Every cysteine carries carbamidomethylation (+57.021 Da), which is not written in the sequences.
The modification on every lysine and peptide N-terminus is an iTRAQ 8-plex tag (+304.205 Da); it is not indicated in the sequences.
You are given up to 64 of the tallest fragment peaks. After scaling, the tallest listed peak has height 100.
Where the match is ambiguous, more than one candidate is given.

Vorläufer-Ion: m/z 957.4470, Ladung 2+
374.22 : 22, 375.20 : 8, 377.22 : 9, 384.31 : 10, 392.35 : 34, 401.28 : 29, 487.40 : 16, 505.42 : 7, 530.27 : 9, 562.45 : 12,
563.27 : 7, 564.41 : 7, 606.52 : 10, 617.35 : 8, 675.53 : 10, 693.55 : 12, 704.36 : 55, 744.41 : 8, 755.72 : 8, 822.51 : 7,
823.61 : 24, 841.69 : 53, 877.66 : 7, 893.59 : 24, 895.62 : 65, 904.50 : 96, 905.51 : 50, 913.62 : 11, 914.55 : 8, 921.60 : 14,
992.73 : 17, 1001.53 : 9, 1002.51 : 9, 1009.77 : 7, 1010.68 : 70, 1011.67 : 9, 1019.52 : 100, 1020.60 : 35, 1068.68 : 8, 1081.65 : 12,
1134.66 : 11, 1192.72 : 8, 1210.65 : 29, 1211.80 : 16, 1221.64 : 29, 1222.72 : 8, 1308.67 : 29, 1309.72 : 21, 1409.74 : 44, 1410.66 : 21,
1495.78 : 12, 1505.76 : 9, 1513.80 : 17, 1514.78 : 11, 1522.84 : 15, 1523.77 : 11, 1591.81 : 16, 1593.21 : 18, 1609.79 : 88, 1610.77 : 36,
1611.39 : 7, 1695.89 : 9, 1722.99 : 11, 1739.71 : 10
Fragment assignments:
401.28,y3 +PER
530.27,y4 +E
617.35,y5 +S
704.36,y6 +S
904.50,y8 +AE
1019.52,y9 +D
1134.66,y10 +D
1221.64,y11 +S
1308.67,y12 +S
1409.74,y13 +T
1522.84,y14 +L
392.35,b1 +S
505.42,b2 +L
606.52,b3 +T
693.55,b4 +S
895.62,b6 +SD
1010.68,b7 +D
1081.65,b8 +A
1210.65,b9 +E
1513.80,b12 +SSE
1739.71,b14 +PE
384.31,y3-NH3
1001.53,y9-H2O
1002.51,y9-NH3
1505.76,y14-NH3
487.40,b2-H2O
675.53,b4-H2O
877.66,b6-H2O
992.73,b7-H2O
1192.72,b9-H2O
1495.78,b12-H2O
905.51,y8 M+1
1011.67,b7 M+1
1020.60,y9 M+1
1211.80,b9 M+1
1222.72,y11 M+1
1309.72,y12 M+1
1410.66,y13 M+1
1514.78,b12 M+1
1523.77,y14 M+1
Best candidate: SLTSSDDAESSEPER
Probability: 0.99
Other possibilities: n/a
PTMs: only the fixed ones | Formula: C69[13C]7H124N21[15N]O35 | Monoisotopic mass: 1912.8805 Da | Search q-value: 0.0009 | Order not fixed by the main ion series: P13-E14

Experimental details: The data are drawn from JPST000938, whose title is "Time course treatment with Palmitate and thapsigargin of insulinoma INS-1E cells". The sample is from Rattus rattus. Sample conditions: material: INS-1E insulinoma cells; strain: INS-1E. Protein digestion was performed with trypsin. Fragmentation was carried out by CID, with LTQ Orbitrap Velos as the instrument. Fragment masses are of low resolution, good to about 0.5 m/z.